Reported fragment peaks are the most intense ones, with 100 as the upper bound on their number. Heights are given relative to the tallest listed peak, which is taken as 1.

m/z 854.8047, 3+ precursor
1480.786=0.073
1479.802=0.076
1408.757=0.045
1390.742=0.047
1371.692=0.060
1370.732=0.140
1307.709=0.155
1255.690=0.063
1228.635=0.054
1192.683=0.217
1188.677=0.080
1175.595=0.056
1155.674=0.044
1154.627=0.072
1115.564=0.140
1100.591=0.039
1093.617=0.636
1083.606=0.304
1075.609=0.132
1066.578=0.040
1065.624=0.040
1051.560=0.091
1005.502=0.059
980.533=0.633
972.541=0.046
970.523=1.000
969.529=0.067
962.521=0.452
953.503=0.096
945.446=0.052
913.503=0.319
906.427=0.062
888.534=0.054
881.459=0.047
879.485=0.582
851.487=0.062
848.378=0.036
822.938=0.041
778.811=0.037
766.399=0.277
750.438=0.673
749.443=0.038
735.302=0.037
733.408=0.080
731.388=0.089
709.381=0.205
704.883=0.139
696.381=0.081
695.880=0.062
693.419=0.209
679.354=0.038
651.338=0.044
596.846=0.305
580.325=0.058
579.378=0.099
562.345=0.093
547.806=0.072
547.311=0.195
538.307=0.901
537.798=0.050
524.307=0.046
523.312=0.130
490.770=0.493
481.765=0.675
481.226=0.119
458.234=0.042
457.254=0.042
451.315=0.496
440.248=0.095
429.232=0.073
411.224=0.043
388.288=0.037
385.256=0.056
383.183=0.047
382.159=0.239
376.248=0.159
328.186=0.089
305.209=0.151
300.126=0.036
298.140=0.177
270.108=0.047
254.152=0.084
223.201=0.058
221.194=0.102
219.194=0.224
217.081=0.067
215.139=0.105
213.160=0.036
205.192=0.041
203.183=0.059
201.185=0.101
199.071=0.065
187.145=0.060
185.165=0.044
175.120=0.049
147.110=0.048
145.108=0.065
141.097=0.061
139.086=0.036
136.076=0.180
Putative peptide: (+304.21)-AFGEGITLVDTALGYGNQK(+304.21) [very strong, 99%]
Modified residues: an iTRAQ 8-plex tag on the N-terminus and an iTRAQ 8-plex tag on K19
Calculated monoisotopic mass: 2561.3951 Da
Mass error: -1.1 ppm
Matched intensity: 56%
Cleavages seen: 17 of 18
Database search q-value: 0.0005
Taxon: Phaeodactylum tricornutum
Fragment matches: 451.315 = y1, 579.378 = y2, 693.419 = y3, 750.438 = y4, 913.503 = y5, 457.254 = y5(2+), 970.523 = y6, 1083.606 = y7, 1255.690 = y9, 376.248 = b1, 523.312 = b2, 709.381 = b4, 766.399 = b5, 879.485 = b6, 980.533 = b7, 1093.617 = b8, 1192.683 = b9, 1307.709 = b10, 1408.757 = b11, 1479.802 = b12, 562.345 = y2-NH3, 733.408 = y4-NH3, 953.503 = y6-NH3, 1066.578 = y7-NH3, 962.521 = b7-H2O, 1075.609 = b8-H2O, 1390.742 = b11-H2O, 851.487 = a6, 1065.624 = a8, 185.165 = int. LV-CO, 187.145 = int. IT-CO, 199.071 = int. DT-H2O, 213.160 = int. LV, 215.139 = int. IT, 217.081 = int. DT, 328.186 = int. LVD, 429.232 = int. TLVD, 136.076 = Imm-Y, 305.209 = tag ion

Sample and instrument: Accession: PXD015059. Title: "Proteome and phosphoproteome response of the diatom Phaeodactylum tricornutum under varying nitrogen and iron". The biological material was derived from Phaeodactylum tricornutum. Sample details: material: cells. For digestion, trypsin was used. MS/MS acquired on LTQ Orbitrap Velos.